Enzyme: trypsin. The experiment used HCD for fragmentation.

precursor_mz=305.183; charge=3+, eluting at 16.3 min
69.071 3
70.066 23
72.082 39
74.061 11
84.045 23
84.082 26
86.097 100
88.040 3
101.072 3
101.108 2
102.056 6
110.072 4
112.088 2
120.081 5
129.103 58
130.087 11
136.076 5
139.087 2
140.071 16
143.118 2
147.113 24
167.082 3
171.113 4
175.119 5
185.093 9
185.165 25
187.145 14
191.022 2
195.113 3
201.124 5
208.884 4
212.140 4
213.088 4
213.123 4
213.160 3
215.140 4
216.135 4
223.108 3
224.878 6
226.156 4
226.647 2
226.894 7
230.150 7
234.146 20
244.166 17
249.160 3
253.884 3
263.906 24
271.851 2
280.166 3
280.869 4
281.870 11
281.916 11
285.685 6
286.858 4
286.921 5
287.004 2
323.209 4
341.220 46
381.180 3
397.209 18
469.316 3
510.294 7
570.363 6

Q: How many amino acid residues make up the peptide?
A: The peptide is 8 residues long.

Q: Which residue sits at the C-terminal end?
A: Lysine, K.

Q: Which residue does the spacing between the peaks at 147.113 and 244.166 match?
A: That is a gap of 97.053, so it matches proline (P) (residue mass 97.053).

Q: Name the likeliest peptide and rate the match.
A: ETITKPPK - confident, 99%

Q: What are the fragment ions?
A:
| m/z | ion |
|---|---|
| 147.113 | y1+ |
| 74.061 | y1++ |
| 244.166 | y2+ |
| 341.220 | y3+ |
| 171.113 | y3++ |
| 469.316 | y4+ |
| 570.363 | y5+ |
| 285.685 | y5++ |
| 129.103 | y1-H2O+ |
| 130.087 | y1-NH3+ |
| 226.156 | y2-H2O+ |
| 323.209 | y3-H2O+ |
| 226.647 | y4-NH3++ |
| 213.088 | b2-H2O+ |
| 102.056 | a1+ |
| 70.066 | imm P |
| 84.045 | imm E-H2O |
| 84.082 | imm K-NH3 |
| 86.097 | imm L/I |
| 101.108 | imm K |

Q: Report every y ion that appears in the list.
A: y1, y2, y3, y4 and y5.